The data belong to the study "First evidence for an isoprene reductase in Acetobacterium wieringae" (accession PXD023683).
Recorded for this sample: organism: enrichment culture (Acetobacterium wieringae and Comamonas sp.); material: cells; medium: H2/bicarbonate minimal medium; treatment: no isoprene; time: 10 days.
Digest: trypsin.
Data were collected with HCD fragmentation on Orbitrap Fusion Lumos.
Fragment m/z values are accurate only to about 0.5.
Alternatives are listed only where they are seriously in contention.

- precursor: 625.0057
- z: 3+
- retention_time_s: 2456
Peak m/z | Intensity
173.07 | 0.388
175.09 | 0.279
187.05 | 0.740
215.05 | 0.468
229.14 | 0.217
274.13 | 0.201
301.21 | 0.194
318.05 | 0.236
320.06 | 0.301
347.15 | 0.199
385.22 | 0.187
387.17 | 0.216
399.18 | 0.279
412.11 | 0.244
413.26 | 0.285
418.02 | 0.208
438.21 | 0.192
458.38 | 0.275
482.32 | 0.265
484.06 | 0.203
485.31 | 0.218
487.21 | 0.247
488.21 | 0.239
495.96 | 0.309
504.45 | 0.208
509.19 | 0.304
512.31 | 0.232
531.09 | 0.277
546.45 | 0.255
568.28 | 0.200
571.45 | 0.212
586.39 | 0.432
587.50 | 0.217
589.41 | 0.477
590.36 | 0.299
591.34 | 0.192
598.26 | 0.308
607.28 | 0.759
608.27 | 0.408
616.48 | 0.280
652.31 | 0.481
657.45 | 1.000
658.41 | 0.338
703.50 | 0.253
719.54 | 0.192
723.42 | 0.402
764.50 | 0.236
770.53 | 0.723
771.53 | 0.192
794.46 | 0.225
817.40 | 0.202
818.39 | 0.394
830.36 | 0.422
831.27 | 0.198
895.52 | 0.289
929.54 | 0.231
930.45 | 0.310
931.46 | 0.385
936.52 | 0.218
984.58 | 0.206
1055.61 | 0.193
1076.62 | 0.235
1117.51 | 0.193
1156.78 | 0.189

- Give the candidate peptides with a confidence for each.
  1. DVAGDGTTTATLLAQAIVR, 99%

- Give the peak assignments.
  y1 at 175.09 | y2 at 274.13 | y3 at 387.17 | y4 at 458.38 | y5 at 586.39 | y6 at 657.45 | y7 at 770.53 | y9 at 984.58 | y10 at 1055.61 | y11 at 1156.78 | y16++ at 794.46 | y17++ at 830.36 | b2 at 215.05 | b9 at 818.39 | b11++ at 495.96 | b7-H2O at 598.26 | a2 at 187.05 | y5 M+1 at 587.50 | y6 M+1 at 658.41 | y7 M+1 at 771.53

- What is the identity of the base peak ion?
  You are looking at y6 at m/z 657.45, which corresponds to the last 6 residues (AQAIVR), charge 1+.